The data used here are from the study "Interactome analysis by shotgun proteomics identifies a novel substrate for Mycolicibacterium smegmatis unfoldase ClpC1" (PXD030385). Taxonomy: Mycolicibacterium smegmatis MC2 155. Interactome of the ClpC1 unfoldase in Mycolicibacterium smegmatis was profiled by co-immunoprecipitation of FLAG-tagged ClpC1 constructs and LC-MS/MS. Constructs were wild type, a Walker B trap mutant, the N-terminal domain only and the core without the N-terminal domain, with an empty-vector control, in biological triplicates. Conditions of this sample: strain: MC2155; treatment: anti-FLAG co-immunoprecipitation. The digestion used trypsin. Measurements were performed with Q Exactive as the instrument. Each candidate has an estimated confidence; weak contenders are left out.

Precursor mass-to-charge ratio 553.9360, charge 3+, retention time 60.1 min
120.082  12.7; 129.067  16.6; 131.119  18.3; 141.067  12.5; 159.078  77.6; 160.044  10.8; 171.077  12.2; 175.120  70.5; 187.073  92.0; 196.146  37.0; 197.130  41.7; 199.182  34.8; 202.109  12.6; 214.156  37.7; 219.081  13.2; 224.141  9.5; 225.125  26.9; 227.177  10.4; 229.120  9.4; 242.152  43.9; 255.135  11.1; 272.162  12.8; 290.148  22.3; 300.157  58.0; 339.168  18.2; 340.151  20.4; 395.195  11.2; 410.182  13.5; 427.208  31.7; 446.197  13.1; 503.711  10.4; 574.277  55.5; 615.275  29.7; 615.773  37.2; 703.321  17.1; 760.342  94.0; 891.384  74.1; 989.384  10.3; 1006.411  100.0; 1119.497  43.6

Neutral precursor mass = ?
The value is 1658.786 Da, the product of (m/z − 1.00728) and 3.

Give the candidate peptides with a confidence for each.
1) DALIQIDMGEFHDR, probability 99%

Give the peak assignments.
- y1, 175.120
- y2, 290.148
- y3, 427.208
- y4, 574.277
- y5, 703.321
- y6, 760.342
- y7, 891.384
- y7²⁺, 446.197
- y8, 1006.411
- y8²⁺, 503.711
- y9, 1119.497
- b2, 187.073
- b3, 300.157
- y3-NH3, 410.182
- y8-NH3, 989.384
- y10-H2O²⁺, 615.275
- y10-NH3²⁺, 615.773
- a2, 159.078
- a3, 272.162
- int(LI-CO), 199.182
- int(IQ-CO), 214.156
- int(LI), 227.177
- int(ID), 229.120
- int(IQ), 242.152
- immonium F, 120.082

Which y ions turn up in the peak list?
y1, y2, y3, y4, y5, y6, y7, y8 and y9.

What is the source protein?
ATP-dependent Clp protease ATP-binding subunit ClpC1 (clpC1, A0R574), residues 575 to 588.

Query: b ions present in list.
b2 and b3.